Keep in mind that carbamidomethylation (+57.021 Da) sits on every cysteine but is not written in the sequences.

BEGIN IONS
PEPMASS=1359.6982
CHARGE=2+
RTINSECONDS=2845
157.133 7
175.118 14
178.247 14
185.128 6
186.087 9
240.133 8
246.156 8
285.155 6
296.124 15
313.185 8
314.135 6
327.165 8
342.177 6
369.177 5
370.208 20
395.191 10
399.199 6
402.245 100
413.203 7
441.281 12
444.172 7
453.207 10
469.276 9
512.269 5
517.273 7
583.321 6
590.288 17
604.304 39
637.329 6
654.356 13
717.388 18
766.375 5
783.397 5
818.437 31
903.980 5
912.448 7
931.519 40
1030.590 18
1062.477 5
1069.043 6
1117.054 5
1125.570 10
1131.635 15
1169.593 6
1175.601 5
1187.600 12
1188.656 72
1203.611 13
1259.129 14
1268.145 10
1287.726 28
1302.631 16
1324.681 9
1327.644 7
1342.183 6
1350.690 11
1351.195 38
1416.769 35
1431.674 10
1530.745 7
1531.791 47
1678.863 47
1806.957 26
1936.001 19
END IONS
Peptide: ALQGVNAEEKFDEVGTVLTISDGVAR, probability 0.99
Modified residues: none; Explained intensity: 85%; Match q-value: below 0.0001; Source protein: ATP synthase subunit alpha (atpA, A0A0H5B643); Protein's organism: Prevotella intermedia; Observed mass: 2717.382 Da; Order not fixed by the main ion series: A1-L2, G23-V24
Peaks accounted for: a2 157.133 | y1 175.118 | b2 185.128 | QG internal 186.087 | y2 246.156 | QGV internal 285.155 | b3 313.185 | GVNA internal 342.177 | b4 370.208 | QGVN internal 399.199 | y4 402.245 | a5 441.281 | NAEE internal 444.172 | b5 469.276 | y5 517.273 | b6 583.321 | y6 604.304 | b7-NH3 637.329 | b7 654.356 | y7 717.388 | b8-NH3 766.375 | b8 783.397 | y8 818.437 | y17²⁺ 903.980 | b9 912.448 | y9 931.519 | y10 1030.590 | y21-NH3²⁺ 1117.054 | y21²⁺ 1125.570 | y11 1131.635 | b11-H2O 1169.593 | b11 1187.600 | y12 1188.656 | y23²⁺ 1203.611 | y24-NH3²⁺ 1259.129 | y13 1287.726 | b12 1302.631 | p-H2O²⁺ 1350.690 | p-NH3²⁺ 1351.195 | y14 1416.769 | b13 1431.674 | b14 1530.745 | y15 1531.791 | y16 1678.863 | y17 1806.957 | y18 1936.001

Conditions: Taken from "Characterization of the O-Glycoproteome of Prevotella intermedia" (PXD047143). Taxon: Prevotella intermedia ATCC 25611 = DSM 20706. Recorded for this sample: strain: ATCC 25611. Proteolysis was carried out with trypsin. MS used: Orbitrap Fusion Lumos.